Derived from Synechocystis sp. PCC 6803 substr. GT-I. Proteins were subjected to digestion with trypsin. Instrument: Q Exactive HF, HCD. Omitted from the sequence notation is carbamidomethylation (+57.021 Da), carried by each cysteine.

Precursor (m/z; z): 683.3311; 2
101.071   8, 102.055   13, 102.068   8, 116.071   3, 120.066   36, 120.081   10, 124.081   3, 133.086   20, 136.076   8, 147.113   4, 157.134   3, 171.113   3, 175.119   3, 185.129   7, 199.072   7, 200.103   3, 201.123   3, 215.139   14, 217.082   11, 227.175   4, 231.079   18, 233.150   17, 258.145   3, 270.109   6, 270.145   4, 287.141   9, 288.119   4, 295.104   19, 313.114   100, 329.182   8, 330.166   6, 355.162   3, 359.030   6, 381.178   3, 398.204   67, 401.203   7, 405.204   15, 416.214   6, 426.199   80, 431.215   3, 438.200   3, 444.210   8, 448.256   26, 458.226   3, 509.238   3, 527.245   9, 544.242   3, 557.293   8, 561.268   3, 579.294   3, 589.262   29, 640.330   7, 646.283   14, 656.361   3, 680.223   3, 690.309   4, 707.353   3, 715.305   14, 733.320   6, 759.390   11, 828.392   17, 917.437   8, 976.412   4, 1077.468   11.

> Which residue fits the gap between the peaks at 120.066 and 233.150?
They sit 113.084 apart, and that matches leucine or isoleucine (L/I) (residue mass 113.084).

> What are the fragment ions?
120.066 [y(1) +T] | 233.150 [y(2) +L] | 199.072 [b(2) +(pyro)-QS] | 313.114 [b(3) +N] | 426.199 [b(4) +L] | 589.262 [b(5) +Y] | 646.283 [b(6) +G] | 733.320 [b(7) +S] | 917.437 [b(9) +LA] | 102.055 [y(1)-H2O] | 215.139 [y(2)-H2O] | 431.215 [y(4)-H2O] | 759.390 [y(8)-H2O] | 295.104 [b(3)-H2O] | 715.305 [b(7)-H2O] | 828.392 [b(8)-H2O] | 398.204 [a(4)] | 561.268 [a(5)] | 157.134 [int LA-CO] | 185.129 [int LA] | 201.123 [int SL] | 217.082 [int SE] | 258.145 [int GSL] | 270.109 [int ASE-H2O] | 288.119 [int ASE] | 329.182 [int GSLA] | 330.166 [int SEL] | 401.203 [int LASE] | 101.071 [imm(Q)] | 136.076 [imm(Y)]

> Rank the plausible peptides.
1) (pyro)-QSNLYGSLASELT (near certain)

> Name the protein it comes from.
Sll1640 protein (sll1640, P73046), residues 309 to 321.